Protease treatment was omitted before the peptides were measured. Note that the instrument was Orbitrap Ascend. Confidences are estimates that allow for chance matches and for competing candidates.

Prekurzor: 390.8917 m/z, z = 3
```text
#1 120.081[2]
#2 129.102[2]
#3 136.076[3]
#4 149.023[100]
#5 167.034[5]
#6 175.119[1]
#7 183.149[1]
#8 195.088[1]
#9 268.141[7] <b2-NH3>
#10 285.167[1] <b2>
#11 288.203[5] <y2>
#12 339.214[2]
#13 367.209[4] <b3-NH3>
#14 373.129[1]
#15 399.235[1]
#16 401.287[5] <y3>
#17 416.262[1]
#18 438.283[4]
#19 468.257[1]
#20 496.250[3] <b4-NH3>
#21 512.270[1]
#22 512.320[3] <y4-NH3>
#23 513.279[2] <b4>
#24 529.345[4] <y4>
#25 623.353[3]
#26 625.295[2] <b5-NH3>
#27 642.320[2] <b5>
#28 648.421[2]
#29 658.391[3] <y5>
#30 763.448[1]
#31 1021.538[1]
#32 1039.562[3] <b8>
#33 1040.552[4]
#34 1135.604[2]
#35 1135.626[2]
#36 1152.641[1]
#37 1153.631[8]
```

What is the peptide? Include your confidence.
QRVEEQLRL (prob. 0.99)

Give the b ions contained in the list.
b2, b4, b5 and b8.

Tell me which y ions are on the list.
y2, y3, y4 and y5.